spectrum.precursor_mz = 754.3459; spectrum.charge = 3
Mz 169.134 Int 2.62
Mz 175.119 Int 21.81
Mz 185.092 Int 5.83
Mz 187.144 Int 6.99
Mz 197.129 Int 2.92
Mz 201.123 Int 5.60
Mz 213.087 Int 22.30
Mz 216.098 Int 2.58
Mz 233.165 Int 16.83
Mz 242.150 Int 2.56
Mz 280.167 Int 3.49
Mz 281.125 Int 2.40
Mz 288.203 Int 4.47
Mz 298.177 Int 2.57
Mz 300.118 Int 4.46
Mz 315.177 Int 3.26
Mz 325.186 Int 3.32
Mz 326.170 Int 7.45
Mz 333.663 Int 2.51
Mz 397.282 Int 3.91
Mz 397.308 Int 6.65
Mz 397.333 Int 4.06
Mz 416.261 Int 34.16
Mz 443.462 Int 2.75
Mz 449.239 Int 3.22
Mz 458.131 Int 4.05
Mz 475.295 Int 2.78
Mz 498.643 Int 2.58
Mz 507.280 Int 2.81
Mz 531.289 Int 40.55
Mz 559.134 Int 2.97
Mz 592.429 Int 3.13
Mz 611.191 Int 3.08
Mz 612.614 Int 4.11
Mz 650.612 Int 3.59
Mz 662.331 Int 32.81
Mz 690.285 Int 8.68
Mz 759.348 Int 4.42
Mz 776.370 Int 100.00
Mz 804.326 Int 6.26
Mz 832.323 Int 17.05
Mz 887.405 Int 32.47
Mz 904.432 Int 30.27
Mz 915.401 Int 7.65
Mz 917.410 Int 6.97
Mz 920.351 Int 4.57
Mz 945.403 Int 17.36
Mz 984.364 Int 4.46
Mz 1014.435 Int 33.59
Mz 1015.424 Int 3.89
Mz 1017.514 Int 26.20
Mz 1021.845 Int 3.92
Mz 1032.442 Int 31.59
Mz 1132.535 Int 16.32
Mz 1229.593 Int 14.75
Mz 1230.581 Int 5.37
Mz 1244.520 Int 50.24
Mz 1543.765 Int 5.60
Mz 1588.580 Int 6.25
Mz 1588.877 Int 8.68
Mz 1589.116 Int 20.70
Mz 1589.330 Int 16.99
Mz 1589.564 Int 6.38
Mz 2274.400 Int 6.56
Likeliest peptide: IFC[Carbamidomethyl]C[Carbamidomethyl]HGGLSPDLQNMDQIR, high
PTMs: carbamidomethylation on C3 and carbamidomethylation on C4; Calculated mass: 2260.0187 Da; Source protein: Serine/threonine-protein phosphatase (G4V7P4); Residues: 167-185; Taxon: Schistosoma mansoni
Peaks accounted for:
| m/z | ion |
|---|---|
| 175.119 | y1+ |
| 185.092 | SP internal |
| 201.123 | LS internal |
| 213.087 | PD internal |
| 233.165 | a2+ |
| 242.150 | LQ internal |
| 280.167 | LSP-H2O internal |
| 288.203 | y2+ |
| 298.177 | LSP internal |
| 300.118 | SPD internal |
| 326.170 | PDL internal |
| 416.261 | y3+ |
| 531.289 | y4+ |
| 662.331 | y5+ |
| 759.348 | y6-NH3+ |
| 776.370 | y6+ |
| 804.326 | a7+ |
| 832.323 | b7+ |
| 887.405 | y7-NH3+ |
| 904.432 | y7+ |
| 917.410 | a8+ |
| 945.403 | b8+ |
| 1014.435 | b9-H2O+ |
| 1017.514 | y8+ |
| 1032.442 | b9+ |
| 1132.535 | y9+ |
| 1229.593 | y10+ |
| 1244.520 | b11+ |
| 1543.765 | y14+ |

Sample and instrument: Sample from Schistosoma mansoni. The sample: material: esophageal fragment; time: adult, 45 days after mouse infection. Proteins were proteolysed with trypsin.